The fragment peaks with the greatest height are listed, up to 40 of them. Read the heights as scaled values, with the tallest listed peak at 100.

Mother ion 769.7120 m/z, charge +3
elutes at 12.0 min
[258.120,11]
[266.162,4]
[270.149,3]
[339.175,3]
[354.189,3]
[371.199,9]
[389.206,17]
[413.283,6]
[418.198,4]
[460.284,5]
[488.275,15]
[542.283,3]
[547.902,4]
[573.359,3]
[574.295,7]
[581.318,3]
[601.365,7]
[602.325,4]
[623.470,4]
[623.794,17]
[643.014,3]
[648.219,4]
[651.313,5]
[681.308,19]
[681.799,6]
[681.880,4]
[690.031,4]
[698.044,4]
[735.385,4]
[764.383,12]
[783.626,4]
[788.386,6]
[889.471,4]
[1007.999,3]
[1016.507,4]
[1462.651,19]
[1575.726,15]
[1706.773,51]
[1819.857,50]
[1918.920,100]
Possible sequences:
#1 STSIVIMLTDGDANSGESRPEK [high, 90%]
Modified residues: none | Precursor error: +3.5 ppm
Interpreted peaks:
[258.120,11] n/a
[266.162,4] n/a
[270.149,3] n/a
[339.175,3] n/a
[354.189,3] n/a
[371.199,9] b4-H2O+
[389.206,17] b4+
[413.283,6] n/a
[418.198,4] n/a
[460.284,5] n/a
[488.275,15] b5+
[542.283,3] n/a
[547.902,4] n/a
[573.359,3] n/a
[574.295,7] n/a
[581.318,3] n/a
[601.365,7] b6+
[602.325,4] n/a
[623.470,4] n/a
[623.794,17] y12++
[643.014,3] n/a
[648.219,4] n/a
[651.313,5] n/a
[681.308,19] y13++
[681.799,6] n/a
[681.880,4] n/a
[690.031,4] n/a
[698.044,4] n/a
[735.385,4] n/a
[764.383,12] n/a
[783.626,4] n/a
[788.386,6] y15++
[889.471,4] n/a
[1007.999,3] y19-NH3++
[1016.507,4] y19++
[1462.651,19] y14+
[1575.726,15] y15+
[1706.773,51] y16+
[1819.857,50] y17+
[1918.920,100] y18+

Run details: Proteins were subjected to digestion with trypsin.